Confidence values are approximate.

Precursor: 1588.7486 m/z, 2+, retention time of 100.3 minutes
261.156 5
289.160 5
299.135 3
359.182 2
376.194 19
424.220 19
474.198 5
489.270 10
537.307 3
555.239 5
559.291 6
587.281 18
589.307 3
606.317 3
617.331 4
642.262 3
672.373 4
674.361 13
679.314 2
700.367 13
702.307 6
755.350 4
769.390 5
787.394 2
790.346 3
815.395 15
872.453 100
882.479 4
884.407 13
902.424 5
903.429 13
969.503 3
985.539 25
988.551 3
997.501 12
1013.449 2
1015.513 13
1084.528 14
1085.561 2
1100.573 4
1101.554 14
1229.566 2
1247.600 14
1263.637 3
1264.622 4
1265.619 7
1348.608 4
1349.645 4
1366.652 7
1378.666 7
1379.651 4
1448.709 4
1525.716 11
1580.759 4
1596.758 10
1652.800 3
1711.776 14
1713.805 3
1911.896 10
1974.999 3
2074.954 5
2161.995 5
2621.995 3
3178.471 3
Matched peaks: 289.160 = y2 +NR | 376.194 = y3 +S | 489.270 = y4 +I | 617.331 = y5 +Q | 674.361 = y6 +G | 872.453 = y8 +PT | 985.539 = y9 +L | 1100.573 = y10 +D | 1263.637 = y11 +Y | 1378.666 = y12 +D | 1525.716 = y13 +F | 1596.758 = y14 +A | 1711.776 = y15 +D | 1911.896 = y17 +TV | 2074.954 = y18 +Y | 2161.995 = y19 +S | 261.156 = b2 +IF | 424.220 = b3 +Y | 587.281 = b4 +Y | 700.367 = b5 +I | 815.395 = b6 +D | 902.424 = b7 +S | 1015.513 = b8 +L | 1265.619 = b10 +SY | 1366.652 = b11 +T | 1580.759 = b13 +VD | 884.407 = b7-H2O | 997.501 = b8-H2O | 1084.528 = b9-H2O | 1247.600 = b10-H2O | 559.291 = a4 | 672.373 = a5 | 787.394 = a6 | 474.198 = internal FYY | 555.239 = internal YYID
Leading candidate: IFYYIDSLSYTVDAFDYDLPTGQISNR (0.99)
Modified residues: none | Molecular formula: C147H210N32O47 | Share of listed intensity explained: 79% | Bonds covered: 23 of 26 | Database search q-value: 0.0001 | Precursor neutral mass: 3175.483 Da | Stretches of unproven order: I1-F2, P20-T21, N26-R27

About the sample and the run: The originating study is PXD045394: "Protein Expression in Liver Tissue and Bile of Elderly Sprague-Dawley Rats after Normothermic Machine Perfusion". Species: Rattus norvegicus. Sample details: strain: Sprague-Dawley; material: liver tissue. The digesting enzyme was trypsin. The instrument in this experiment was impact II.